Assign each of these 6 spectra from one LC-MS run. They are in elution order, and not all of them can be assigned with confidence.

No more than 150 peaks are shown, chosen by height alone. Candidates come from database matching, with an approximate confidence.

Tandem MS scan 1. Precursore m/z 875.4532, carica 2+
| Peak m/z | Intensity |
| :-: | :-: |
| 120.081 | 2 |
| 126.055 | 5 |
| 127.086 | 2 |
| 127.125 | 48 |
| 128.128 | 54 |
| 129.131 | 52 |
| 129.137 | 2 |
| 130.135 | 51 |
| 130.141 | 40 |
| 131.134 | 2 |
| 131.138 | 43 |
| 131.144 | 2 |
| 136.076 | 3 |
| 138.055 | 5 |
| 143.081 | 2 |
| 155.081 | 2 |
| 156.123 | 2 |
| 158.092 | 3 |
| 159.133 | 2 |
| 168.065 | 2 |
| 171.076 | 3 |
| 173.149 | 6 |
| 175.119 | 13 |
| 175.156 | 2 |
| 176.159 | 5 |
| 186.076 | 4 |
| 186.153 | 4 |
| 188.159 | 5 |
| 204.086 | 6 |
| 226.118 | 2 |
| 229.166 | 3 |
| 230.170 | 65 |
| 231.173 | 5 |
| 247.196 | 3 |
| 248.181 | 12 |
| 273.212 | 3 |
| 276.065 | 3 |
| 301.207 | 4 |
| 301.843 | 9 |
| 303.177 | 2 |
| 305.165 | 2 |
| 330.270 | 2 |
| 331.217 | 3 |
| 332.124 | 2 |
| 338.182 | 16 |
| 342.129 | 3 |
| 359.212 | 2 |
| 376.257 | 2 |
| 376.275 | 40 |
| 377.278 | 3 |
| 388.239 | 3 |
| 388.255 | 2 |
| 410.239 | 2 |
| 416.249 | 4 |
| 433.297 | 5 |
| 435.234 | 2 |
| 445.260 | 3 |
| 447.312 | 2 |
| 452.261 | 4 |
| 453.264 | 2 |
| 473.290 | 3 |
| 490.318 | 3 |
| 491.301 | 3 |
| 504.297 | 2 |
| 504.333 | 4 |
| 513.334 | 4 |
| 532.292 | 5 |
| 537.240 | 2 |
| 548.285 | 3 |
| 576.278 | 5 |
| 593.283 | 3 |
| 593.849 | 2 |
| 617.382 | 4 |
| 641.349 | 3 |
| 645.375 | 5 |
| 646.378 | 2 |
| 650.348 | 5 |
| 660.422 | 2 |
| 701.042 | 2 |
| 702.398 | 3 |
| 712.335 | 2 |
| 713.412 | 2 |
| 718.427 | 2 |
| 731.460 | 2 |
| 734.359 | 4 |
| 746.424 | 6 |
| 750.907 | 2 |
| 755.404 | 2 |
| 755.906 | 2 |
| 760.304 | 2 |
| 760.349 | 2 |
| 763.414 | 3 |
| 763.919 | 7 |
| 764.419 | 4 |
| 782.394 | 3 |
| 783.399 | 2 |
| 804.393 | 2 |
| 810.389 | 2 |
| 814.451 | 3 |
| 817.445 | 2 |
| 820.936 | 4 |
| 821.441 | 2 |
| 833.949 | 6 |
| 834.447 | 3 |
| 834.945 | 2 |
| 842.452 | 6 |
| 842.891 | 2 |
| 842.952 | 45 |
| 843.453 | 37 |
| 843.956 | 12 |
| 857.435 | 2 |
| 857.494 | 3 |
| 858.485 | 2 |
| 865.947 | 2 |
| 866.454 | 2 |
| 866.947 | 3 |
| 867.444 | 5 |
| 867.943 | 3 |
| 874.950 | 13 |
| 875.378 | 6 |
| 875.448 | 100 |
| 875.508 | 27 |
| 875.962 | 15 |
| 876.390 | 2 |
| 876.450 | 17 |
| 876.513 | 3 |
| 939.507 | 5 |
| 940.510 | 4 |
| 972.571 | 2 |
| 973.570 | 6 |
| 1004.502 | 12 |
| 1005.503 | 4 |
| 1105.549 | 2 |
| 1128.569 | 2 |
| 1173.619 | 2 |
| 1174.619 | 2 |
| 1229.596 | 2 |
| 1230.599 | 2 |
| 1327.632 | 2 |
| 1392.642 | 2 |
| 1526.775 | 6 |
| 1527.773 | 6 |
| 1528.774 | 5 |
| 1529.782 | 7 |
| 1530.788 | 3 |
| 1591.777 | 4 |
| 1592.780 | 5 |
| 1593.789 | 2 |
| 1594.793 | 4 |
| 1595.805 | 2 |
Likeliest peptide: [TMT6plex]-WC[Carbamidomethyl]PHPEAEHK[TMT6plex] picked at isotope +1 (prob. 0.85)
Modified residues: a TMT 6/10/11-plex tag on the N-terminus, carbamidomethylation on C2 and a TMT 6/10/11-plex tag on K10
Molecular formula: C73[13C]8H119N19[15N]2O20S
From protein: Hemocyanin type 1 (A0A7R6RYX0)
Peak assignments:
ion	m/z
reporter ion	127.125
reporter ion	128.128
reporter ion	129.131
reporter ion	129.137
reporter ion	130.135
reporter ion	130.141
reporter ion	131.134
reporter ion	131.138
reporter ion	131.144
whole tag	230.170
whole tag M+1	231.173
y1	376.275
y1 M+1	377.278
a1	388.255
b1	416.249
y2	513.334
a2	548.285
b2	576.278
y4	713.412
a4	782.394
a4 M+1	783.399
b4	810.389
y5	842.452
y5 M+1	843.453
precursor-18(2+)	865.947
precursor-18(2+) M+1	866.454
precursor(2+)	874.950
precursor(2+) M+1	875.448
y6	939.507
y6 M+1	940.510
y8	1173.619
y8 M+1	1174.619

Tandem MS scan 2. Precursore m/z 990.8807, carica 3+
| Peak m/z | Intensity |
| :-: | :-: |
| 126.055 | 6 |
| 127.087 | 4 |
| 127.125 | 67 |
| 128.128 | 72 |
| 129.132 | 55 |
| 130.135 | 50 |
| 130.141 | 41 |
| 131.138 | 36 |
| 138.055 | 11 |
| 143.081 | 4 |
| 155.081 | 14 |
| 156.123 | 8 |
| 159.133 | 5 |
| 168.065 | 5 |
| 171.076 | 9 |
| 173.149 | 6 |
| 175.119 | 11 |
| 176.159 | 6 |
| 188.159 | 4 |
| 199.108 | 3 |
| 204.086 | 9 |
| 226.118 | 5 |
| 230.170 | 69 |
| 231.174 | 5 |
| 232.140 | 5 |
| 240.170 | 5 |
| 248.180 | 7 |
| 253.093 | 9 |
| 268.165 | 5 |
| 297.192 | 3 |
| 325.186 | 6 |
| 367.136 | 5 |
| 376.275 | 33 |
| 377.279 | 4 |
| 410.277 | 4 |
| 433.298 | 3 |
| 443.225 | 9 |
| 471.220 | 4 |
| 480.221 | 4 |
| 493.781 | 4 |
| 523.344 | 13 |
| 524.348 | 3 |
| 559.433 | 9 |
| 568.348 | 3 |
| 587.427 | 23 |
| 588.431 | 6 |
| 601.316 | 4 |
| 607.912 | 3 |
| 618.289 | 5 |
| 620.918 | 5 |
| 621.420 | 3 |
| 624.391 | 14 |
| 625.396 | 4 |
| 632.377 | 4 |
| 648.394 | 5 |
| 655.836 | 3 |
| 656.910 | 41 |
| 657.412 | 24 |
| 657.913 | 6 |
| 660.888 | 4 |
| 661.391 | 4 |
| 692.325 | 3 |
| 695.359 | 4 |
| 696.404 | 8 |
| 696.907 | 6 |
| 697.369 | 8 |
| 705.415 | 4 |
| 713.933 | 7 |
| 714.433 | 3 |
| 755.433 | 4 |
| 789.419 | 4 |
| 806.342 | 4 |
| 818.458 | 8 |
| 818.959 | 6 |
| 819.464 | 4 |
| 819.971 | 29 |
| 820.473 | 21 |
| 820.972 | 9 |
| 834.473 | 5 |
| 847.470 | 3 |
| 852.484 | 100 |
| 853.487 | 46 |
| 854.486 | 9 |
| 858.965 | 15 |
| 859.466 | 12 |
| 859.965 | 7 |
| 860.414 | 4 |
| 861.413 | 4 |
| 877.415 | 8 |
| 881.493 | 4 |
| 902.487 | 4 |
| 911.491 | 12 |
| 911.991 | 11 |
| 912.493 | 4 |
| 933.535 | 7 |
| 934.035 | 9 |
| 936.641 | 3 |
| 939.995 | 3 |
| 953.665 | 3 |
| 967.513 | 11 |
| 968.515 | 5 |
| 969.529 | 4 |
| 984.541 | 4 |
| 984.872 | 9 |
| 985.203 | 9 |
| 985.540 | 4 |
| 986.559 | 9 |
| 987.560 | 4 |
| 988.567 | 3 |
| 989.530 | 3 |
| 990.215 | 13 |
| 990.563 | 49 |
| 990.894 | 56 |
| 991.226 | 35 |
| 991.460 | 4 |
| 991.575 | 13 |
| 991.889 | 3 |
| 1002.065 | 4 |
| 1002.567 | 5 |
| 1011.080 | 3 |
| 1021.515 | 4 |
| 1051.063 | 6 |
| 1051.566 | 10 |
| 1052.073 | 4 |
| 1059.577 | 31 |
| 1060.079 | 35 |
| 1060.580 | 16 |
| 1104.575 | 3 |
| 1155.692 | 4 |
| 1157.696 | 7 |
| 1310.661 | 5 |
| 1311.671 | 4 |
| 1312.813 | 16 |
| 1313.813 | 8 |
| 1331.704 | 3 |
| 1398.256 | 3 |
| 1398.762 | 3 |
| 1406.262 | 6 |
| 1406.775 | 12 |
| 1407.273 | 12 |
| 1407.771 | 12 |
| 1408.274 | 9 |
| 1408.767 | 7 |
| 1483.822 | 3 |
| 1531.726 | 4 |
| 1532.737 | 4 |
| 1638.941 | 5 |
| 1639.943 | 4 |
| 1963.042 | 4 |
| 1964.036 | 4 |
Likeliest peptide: [TMT6plex]-K[TMT6plex]PLRPFDNPDLNHDPMTFK[TMT6plex] picked at isotope +1 (prob. 0.99)
Modified residues: a TMT 6/10/11-plex tag on the N-terminus, a TMT 6/10/11-plex tag on K1 and a TMT 6/10/11-plex tag on K19
Molecular formula: C127[13C]12H216N31[15N]3O35S
From protein: Hemocyanin type 2 (A0A7R6MNQ8)
Peak assignments:
ion	m/z
reporter ion	127.125
reporter ion	128.128
reporter ion	129.132
reporter ion	130.135
reporter ion	130.141
reporter ion	131.138
whole tag	230.170
whole tag M+1	231.174
int(HD)	253.093
int(NHD)	367.136
y1	376.275
y1 M+1	377.279
int(DLNH)	480.221
y2	523.344
y2 M+1	524.348
a1	559.433
b1	587.427
b1 M+1	588.431
y3	624.391
y3 M+1	625.396
b7-17(2+)	648.394
b7(2+)	656.910
b7(2+) M+1	657.412
b7(2+) M+2	657.913
b8-17(2+)	705.415
b8(2+)	713.933
b8(2+) M+1	714.433
y4	755.433
b10(2+)	819.971
b10(2+) M+1	820.473
b10(2+) M+2	820.972
y5-18	834.473
y5	852.484
y5 M+1	853.487
y5 M+2	854.486
b12(2+)	933.535
b12(2+) M+1	934.035
b4-17	936.641
b4	953.665
y6	967.513
y6 M+1	968.515
precursor-18(3+)	984.541
precursor-17(3+)	984.872
precursor-17(3+) M+1	985.203
precursor-17(3+) M+2	985.540
b13(2+)	1002.065
b13(2+) M+1	1002.567
b14-17(2+)	1051.063
b14-17(2+) M+1	1051.566
b14-17(2+) M+2	1052.073
b14(2+)	1059.577
b14(2+) M+1	1060.079
b14(2+) M+2	1060.580
y7	1104.575
b7	1312.813
b7 M+1	1313.813
y9	1331.704
b10	1638.941
b10 M+1	1639.943

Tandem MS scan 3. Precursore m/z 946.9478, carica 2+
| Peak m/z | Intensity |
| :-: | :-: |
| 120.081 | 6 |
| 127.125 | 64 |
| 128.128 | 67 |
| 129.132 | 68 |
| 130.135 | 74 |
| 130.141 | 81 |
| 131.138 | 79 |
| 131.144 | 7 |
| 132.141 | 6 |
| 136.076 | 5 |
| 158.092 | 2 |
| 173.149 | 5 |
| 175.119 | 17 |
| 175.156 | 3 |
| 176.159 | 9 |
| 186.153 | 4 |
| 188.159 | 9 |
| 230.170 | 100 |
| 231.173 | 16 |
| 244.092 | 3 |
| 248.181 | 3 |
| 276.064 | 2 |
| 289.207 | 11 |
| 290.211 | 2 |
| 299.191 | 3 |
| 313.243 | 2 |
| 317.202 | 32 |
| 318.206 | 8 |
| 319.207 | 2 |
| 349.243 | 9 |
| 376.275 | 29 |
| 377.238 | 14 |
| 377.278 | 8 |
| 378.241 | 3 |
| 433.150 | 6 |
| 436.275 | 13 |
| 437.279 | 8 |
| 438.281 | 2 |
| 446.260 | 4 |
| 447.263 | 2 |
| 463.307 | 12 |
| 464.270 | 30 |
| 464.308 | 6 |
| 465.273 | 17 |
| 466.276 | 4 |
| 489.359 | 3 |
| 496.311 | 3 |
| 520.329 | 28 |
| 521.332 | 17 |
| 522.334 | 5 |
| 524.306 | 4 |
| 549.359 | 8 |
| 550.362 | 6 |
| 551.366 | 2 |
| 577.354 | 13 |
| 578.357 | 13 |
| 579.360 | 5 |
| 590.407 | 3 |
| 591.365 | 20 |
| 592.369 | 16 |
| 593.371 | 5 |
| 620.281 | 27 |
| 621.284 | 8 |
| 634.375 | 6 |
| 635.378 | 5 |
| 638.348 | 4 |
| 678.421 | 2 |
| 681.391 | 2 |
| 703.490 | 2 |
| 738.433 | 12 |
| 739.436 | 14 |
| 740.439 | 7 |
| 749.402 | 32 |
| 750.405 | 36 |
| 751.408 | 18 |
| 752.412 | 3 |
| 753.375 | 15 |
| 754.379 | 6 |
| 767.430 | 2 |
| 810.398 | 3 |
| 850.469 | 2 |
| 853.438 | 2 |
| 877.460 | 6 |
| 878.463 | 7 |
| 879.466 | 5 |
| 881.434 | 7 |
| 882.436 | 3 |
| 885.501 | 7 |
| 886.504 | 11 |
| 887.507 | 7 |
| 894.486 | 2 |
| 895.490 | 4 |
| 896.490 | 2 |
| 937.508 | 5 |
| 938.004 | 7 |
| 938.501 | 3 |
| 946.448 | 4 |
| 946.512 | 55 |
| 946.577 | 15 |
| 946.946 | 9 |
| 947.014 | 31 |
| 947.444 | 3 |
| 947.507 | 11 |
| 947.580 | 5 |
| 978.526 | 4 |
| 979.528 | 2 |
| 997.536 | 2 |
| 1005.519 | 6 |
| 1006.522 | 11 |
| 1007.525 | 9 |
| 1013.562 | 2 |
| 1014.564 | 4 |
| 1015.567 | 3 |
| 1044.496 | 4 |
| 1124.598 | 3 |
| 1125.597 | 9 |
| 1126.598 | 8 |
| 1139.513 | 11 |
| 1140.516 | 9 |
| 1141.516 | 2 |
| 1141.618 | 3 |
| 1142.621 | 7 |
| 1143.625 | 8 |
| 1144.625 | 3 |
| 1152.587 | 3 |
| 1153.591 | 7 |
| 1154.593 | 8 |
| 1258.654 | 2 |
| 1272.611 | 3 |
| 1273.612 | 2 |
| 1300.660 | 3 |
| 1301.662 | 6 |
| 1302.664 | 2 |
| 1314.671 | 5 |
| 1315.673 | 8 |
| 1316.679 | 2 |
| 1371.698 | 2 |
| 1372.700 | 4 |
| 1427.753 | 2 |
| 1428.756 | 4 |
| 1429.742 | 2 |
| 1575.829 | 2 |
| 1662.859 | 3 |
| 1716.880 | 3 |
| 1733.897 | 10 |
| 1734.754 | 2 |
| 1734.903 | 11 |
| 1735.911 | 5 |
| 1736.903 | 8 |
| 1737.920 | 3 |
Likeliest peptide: [TMT6plex]-FFNN[Deamidated]GAYIDAVC[Carbamidomethyl]DR picked at isotope +1 (prob. 0.70)
Peak assignments:
ion	m/z
Imm-F	120.081
reporter ion	127.125
reporter ion	128.128
reporter ion	129.132
reporter ion	130.135
reporter ion	130.141
reporter ion	131.138
reporter ion	131.144
reporter ion M+1	132.141
Imm-Y	136.076
y1-17	158.092
y1	175.119
whole tag	230.170
whole tag M+1	231.173
a1	349.243
b1	377.238
b1 M+1	378.241
y3-17	433.150
a2	496.311
b2	524.306
y5	620.281
y5 M+1	621.284
b3	638.348
b4	753.375
b4 M+1	754.379
b5	810.398
a6	853.438
b6	881.434
b6 M+1	882.436
precursor(2+)	946.448
precursor(2+) M+1	946.946
precursor(2+) M+2	947.444
b7	1044.496
y10	1139.513
y10 M+1	1140.516
y10 M+2	1141.516
b9	1272.611
b9 M+1	1273.612

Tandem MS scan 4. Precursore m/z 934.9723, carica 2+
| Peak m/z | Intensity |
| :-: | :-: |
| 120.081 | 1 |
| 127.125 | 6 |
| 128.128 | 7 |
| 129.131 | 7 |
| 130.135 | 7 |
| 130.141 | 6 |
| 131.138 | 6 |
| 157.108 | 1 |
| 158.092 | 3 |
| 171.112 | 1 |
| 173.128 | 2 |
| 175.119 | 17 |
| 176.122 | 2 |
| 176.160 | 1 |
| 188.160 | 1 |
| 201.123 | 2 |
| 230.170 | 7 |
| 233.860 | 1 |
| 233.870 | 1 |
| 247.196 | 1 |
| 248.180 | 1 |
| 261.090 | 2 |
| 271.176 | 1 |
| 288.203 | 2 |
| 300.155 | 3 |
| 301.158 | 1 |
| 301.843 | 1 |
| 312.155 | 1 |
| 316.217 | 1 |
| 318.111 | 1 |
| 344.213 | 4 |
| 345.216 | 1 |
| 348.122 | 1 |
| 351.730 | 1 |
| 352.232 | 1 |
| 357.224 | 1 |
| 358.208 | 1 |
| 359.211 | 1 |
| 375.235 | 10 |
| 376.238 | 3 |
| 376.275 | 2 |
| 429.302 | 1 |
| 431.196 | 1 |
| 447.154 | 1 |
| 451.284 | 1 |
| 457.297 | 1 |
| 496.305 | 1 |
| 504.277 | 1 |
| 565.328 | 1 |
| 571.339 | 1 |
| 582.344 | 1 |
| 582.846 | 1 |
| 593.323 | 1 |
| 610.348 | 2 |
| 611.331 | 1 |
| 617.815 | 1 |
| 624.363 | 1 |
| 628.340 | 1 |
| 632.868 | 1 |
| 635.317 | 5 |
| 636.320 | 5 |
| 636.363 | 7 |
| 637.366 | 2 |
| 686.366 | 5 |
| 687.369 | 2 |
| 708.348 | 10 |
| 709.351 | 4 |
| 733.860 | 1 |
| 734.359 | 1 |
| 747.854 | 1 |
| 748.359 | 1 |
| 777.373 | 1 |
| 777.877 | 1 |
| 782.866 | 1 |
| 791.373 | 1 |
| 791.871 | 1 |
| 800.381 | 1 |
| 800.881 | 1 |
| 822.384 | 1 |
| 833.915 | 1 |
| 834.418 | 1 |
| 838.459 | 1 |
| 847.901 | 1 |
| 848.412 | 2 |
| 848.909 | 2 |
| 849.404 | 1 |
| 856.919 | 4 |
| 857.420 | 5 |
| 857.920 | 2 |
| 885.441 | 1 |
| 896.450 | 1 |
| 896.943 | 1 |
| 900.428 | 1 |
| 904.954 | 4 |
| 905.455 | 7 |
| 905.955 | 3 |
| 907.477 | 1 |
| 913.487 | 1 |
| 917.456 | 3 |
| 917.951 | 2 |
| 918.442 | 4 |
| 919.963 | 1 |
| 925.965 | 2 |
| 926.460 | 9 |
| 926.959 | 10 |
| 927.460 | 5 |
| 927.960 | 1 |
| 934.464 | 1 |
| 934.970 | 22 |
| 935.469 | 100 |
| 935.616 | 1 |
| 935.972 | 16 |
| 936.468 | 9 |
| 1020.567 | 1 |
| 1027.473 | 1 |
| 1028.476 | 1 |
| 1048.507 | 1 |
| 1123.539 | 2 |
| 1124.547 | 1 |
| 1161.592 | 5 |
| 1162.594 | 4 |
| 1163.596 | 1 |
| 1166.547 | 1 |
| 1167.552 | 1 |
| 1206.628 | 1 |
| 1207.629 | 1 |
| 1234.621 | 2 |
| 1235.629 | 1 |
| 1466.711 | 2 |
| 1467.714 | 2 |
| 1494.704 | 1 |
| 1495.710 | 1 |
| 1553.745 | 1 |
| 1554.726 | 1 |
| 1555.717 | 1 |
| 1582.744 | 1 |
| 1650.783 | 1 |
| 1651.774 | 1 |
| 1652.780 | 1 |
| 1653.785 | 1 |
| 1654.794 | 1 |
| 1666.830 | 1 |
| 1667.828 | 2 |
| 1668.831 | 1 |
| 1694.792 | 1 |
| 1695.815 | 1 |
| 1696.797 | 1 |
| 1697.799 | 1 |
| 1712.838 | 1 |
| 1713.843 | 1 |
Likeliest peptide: [TMT6plex]-NLNDLNLGEMESLR + a sodium ion in place of a proton (+21.982 Da) (site open) (prob. 0.90)
From protein: Hemocyanin type 1 (A0A7R6RYX0)
Peak assignments:
ion	m/z
reporter ion	127.125
reporter ion	128.128
reporter ion	129.131
reporter ion	130.135
reporter ion	130.141
reporter ion	131.138
y1-18	157.108
y1-17	158.092
int(LG)	171.112
int(SL-28)	173.128
y1	175.119
y1 M+1	176.122
int(SL)	201.123
whole tag	230.170
int(EM)	261.090
y2-17	271.176
y2	288.203
int(LGE)	300.155
int(LGE) M+1	301.158
a1	316.217
int(GEM)	318.111
b1	344.213
b1 M+1	345.216
int(MES)	348.122
y3-18	357.224
y3-17	358.208
y3-17 M+1	359.211
y3	375.235
y3 M+1	376.238
a2	429.302
int(LGEM)	431.196
int(GEME)	447.154
b2	457.297
y4	504.277
b3	571.339
y5	635.317
b4	708.348
b4 M+1	709.351
b6-18	917.456
b6-17	918.442
precursor-18(2+)	925.965
precursor-17(2+)	926.460
precursor-17(2+) M+1	926.959
precursor-17(2+) M+2	927.460
precursor-17(2+) M+3	927.960
precursor(2+)	934.970
y9	1048.507
y10	1161.592
y10 M+1	1162.594
y10 M+2	1163.596
a9	1206.628
a9 M+1	1207.629
b9	1234.621
b9 M+1	1235.629
a11	1466.711
a11 M+1	1467.714
b11	1494.704
b11 M+1	1495.710

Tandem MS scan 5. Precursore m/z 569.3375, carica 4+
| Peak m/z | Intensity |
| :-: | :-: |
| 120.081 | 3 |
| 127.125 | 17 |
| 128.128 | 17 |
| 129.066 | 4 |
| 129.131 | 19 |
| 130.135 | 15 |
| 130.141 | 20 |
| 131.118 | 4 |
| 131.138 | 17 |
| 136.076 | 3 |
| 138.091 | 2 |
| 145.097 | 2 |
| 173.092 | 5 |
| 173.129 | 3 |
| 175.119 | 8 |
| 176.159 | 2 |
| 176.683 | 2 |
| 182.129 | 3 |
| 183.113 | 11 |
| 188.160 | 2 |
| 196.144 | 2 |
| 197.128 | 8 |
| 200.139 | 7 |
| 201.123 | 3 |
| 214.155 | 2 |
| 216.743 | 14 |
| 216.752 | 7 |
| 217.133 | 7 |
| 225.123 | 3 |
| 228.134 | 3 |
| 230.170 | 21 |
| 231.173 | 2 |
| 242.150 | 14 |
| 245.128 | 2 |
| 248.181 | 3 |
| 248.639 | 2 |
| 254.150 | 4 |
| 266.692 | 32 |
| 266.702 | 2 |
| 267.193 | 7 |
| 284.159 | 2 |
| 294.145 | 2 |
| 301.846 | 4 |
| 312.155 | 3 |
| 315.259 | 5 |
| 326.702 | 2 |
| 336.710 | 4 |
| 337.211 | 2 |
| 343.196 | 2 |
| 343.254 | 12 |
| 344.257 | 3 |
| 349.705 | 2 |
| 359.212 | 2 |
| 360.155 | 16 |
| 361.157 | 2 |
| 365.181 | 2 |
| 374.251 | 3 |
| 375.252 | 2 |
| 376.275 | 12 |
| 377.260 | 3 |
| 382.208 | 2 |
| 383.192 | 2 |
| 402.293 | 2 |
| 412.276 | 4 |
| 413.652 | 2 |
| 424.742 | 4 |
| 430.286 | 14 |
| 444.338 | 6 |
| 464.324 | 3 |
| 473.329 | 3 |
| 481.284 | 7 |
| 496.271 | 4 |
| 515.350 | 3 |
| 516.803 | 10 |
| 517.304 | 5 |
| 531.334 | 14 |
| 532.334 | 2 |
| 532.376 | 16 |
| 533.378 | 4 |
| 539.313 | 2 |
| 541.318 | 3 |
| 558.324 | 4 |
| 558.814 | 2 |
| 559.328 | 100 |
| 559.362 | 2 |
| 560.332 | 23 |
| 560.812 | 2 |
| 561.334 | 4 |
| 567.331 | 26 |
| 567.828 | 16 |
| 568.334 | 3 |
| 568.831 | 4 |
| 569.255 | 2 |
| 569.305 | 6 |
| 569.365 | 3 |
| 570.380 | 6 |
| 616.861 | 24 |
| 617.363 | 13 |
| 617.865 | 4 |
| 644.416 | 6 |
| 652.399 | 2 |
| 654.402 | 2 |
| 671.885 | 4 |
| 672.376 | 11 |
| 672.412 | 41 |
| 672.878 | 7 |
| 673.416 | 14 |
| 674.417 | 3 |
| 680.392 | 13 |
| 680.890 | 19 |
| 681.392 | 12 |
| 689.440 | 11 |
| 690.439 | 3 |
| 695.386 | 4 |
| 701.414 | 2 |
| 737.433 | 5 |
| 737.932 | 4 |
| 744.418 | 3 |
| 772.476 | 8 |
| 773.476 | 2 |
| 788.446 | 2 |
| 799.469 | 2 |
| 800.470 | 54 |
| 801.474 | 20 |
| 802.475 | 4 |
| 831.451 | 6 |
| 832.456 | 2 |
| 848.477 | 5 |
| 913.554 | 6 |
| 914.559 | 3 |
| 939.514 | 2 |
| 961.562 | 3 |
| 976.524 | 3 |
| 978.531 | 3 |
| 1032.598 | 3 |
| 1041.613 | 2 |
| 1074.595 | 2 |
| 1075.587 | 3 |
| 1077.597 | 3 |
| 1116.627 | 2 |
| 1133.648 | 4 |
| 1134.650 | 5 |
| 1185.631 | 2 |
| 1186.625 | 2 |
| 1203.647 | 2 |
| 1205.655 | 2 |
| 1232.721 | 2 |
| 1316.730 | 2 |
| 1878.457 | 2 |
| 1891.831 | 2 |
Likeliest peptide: [TMT6plex]-LSELQIQVTALSNDK[TMT6plex]R picked at isotope +1 (prob. 0.99)
Modified residues: a TMT 6/10/11-plex tag on the N-terminus and a TMT 6/10/11-plex tag on K15
Molecular formula: C93[13C]8H175N25[15N]2O31
From protein: Paramyosin (A0A286QYA2)
Peak assignments:
ion	m/z
reporter ion	127.125
reporter ion	128.128
reporter ion	129.131
reporter ion	130.135
reporter ion	130.141
reporter ion	131.138
int(TA-28)	145.097
int(TA)	173.092
int(VT-28)	173.129
y1	175.119
int(VT-18)	183.113
int(QV-28)	200.139
int(VT)	201.123
int(LQ-28)	214.155
int(QV)	228.134
whole tag	230.170
whole tag M+1	231.173
int(LQ)	242.150
y2(2+)	266.692
y2(2+) M+1	267.193
a1	315.259
b1	343.254
b1 M+1	344.257
a2	402.293
b2-18	412.276
y5(2+)	424.742
b2	430.286
y6(2+)	481.284
y2-17	515.350
y7(2+)	516.803
y7(2+) M+1	517.304
a3	531.334
a3 M+1	532.334
y2	532.376
y2 M+1	533.378
b3-18	541.318
y8-18(2+)	558.324
y8-17(2+)	558.814
b3	559.328
b3 M+1	560.332
b3 M+2	561.334
y8(2+)	567.331
y8(2+) M+1	567.828
y8(2+) M+2	568.334
y9(2+)	616.861
y9(2+) M+1	617.363
y9(2+) M+2	617.865
a4	644.416
b4-18	654.402
y10-18(2+)	671.885
y10-17(2+)	672.376
b4	672.412
y10-17(2+) M+1	672.878
b4 M+1	673.416
b4 M+2	674.417
y10(2+)	680.890
y10(2+) M+1	681.392
y11(2+)	737.433
y11(2+) M+1	737.932
y4-17	744.418
a5	772.476
a5 M+1	773.476
b5	800.470
b5 M+1	801.474
b5 M+2	802.475
y5-17	831.451
y5-17 M+1	832.456
y5	848.477
b6	913.554
b6 M+1	914.559
y6	961.562
y7	1032.598
b7	1041.613
y8-17	1116.627
y8	1133.648
y8 M+1	1134.650
y9	1232.721

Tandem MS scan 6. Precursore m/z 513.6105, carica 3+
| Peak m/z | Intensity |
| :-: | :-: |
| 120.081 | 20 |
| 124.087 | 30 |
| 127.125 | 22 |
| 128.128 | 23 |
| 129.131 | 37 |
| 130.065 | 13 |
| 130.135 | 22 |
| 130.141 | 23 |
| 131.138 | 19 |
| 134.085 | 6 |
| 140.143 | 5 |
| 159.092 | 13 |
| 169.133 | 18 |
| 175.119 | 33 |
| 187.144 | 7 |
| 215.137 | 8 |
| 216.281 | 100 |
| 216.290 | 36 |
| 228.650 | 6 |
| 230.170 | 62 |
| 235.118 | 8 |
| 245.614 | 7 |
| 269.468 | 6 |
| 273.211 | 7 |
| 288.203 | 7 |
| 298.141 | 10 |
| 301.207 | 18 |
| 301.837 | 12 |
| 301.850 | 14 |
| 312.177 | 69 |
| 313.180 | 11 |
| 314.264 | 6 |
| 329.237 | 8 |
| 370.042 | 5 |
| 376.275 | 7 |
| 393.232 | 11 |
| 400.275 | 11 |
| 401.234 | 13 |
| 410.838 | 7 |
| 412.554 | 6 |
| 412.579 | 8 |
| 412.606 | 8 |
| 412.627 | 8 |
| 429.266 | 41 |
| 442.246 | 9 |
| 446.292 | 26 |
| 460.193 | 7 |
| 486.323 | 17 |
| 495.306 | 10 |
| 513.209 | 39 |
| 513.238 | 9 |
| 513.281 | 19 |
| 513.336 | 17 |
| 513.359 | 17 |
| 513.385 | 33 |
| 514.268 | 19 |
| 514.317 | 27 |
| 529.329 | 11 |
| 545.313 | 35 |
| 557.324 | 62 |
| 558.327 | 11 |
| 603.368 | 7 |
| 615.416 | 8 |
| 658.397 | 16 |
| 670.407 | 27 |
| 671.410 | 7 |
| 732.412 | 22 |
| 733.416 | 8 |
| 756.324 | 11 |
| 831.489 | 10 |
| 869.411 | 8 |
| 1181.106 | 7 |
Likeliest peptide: [TMT6plex]-AQQLIEEADHR (prob. 0.99)
Modified residues: a TMT 6/10/11-plex tag on the N-terminus
Molecular formula: C62[13C]4H108N19[15N]O22
From protein: Paramyosin (A0A286QYA2)
Peak assignments:
ion	m/z
reporter ion	127.125
reporter ion	128.128
reporter ion	129.131
reporter ion	130.135
reporter ion	130.141
reporter ion	131.138
y1	175.119
whole tag	230.170
a1	273.211
b1	301.207
y2	312.177
y2 M+1	313.180
b2	429.266
a3	529.329
b3	557.324
b3 M+1	558.327
b4	670.407
b4 M+1	671.410
y6	756.324
y7	869.411

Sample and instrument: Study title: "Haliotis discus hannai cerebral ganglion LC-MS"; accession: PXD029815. Taxonomy: Haliotis discus hannai. The sample: run type: fraction series; material: cerebral ganglion; time of day: 00:00 (group D) and 12:00 (group L) mixed in TMT set. Peptides were generated by digestion with trypsin. MS/MS on LTQ FT, fragmentation by HCD.